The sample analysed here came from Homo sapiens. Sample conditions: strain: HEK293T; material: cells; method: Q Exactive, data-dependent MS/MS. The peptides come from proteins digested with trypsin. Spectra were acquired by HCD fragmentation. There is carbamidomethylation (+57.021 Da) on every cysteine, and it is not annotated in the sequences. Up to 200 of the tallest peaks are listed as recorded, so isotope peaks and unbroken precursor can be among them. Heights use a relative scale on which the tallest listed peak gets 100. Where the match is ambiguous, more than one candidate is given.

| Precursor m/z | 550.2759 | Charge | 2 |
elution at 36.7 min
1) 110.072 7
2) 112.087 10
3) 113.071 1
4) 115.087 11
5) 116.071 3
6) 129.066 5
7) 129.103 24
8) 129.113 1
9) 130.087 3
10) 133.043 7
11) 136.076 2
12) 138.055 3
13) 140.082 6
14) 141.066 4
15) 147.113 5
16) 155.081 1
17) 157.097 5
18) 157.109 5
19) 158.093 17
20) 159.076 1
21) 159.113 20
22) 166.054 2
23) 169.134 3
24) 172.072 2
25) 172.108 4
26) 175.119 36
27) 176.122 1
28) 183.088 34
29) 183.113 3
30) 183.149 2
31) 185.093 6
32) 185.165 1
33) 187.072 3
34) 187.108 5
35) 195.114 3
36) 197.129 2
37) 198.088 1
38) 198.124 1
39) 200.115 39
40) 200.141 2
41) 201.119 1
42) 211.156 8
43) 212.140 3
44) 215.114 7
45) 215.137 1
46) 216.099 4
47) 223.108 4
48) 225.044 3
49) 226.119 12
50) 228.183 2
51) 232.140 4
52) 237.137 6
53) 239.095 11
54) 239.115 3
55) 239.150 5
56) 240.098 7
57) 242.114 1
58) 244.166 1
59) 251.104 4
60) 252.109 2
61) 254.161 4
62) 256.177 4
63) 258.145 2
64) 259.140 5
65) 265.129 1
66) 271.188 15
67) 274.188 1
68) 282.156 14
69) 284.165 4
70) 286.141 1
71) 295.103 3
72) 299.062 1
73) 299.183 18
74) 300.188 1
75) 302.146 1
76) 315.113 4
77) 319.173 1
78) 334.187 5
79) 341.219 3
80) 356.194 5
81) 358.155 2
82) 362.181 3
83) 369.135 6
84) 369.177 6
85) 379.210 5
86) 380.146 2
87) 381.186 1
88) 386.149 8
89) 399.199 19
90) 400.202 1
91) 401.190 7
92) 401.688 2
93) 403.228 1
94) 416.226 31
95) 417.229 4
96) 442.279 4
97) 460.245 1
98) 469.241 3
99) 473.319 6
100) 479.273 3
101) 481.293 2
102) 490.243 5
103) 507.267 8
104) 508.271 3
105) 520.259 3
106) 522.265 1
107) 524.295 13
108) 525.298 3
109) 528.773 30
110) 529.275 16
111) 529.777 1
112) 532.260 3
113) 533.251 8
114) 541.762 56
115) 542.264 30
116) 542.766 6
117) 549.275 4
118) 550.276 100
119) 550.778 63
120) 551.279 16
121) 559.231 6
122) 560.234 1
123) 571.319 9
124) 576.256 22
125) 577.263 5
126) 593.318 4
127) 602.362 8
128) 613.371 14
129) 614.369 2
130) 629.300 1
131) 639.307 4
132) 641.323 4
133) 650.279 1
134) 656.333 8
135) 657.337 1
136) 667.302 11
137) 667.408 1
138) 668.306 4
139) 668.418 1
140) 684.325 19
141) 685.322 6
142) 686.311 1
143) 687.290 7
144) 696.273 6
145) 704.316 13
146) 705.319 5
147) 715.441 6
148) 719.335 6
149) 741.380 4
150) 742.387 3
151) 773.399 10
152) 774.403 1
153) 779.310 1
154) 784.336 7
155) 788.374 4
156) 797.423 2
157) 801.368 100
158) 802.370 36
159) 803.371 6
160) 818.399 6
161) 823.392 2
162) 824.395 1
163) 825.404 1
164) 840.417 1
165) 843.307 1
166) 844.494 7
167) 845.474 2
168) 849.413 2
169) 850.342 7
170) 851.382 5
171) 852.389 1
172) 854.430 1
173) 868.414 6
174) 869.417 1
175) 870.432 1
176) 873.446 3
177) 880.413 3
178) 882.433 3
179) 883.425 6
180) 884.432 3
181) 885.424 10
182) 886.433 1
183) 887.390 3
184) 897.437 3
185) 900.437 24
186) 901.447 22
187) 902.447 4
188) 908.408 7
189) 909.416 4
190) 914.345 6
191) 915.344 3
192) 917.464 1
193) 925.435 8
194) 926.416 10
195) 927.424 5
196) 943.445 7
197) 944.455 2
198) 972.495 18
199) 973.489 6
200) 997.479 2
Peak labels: 175.119 y1; 232.140 y2; 319.173 y3; 416.226 y4; 576.256 y5; 704.316 y6; 801.368 y7; 401.190 y7^2; 900.437 y8; 200.115 b1; 299.183 b2; 524.295 b4; 684.325 b5; 868.414 b7; 925.435 b8; 157.109 y1-H2O; 158.093 y1-NH3; 215.114 y2-NH3; 302.146 y3-NH3; 399.199 y4-NH3; 559.231 y5-NH3; 686.311 y6-H2O; 687.290 y6-NH3; 784.336 y7-NH3; 882.433 y8-H2O; 282.156 b2-NH3; 379.210 b3-NH3; 507.267 b4-NH3; 667.302 b5-NH3; 851.382 b7-NH3; 908.408 b8-NH3; 271.188 a2; 656.333 a5; 840.417 a7; 897.437 a8; 541.762 precursor-NH3^2; 550.276 precursor^2; 157.097 int(PS-CO); 169.134 int(VP-CO); 185.093 int(PS); 197.129 int(VP); 198.124 int(PQ-CO); 226.119 int(PQ); 242.114 int(PSG); 386.149 int(PQC); 112.087 R-NH3 immonium; 129.113 R immonium; 133.043 C(cam) immonium; 176.122 y1+i; 201.119 b1+i; 300.188 b2+i; 400.202 y4-NH3+i; 401.688 y7^2+i; 417.229 y4+i; 508.271 b4-NH3+i; 525.298 b4+i; 542.264 precursor-NH3^2+i; 542.766 precursor-NH3^2+2i; 550.778 precursor^2+i; 551.279 precursor^2+2i; 560.234 y5-NH3+i; 577.263 y5+i; 657.337 a5+i; 668.306 b5-NH3+i; 685.322 b5+i; 705.319 y6+i; 802.370 y7+i; 803.371 y7+2i; 852.389 b7-NH3+i; 869.417 b7+i; 901.447 y8+i; 902.447 y8+2i; 909.416 b8-NH3+i
Proposed peptide: (carb)-RVPQCPSGR
Match probability: 0.99
Alternative assignments: none found
Calculated monoisotopic mass: 1098.5353 Da | Explained intensity: 61% | Cleavages seen: 8 of 8 | Protein: Proteasomal ubiquitin receptor ADRM1 (ADRM1, Q16186) | Residues: 84-92 | Protein's organism: Homo sapiens | Observed mass: 1098.537 Da | Stretches of unproven order: none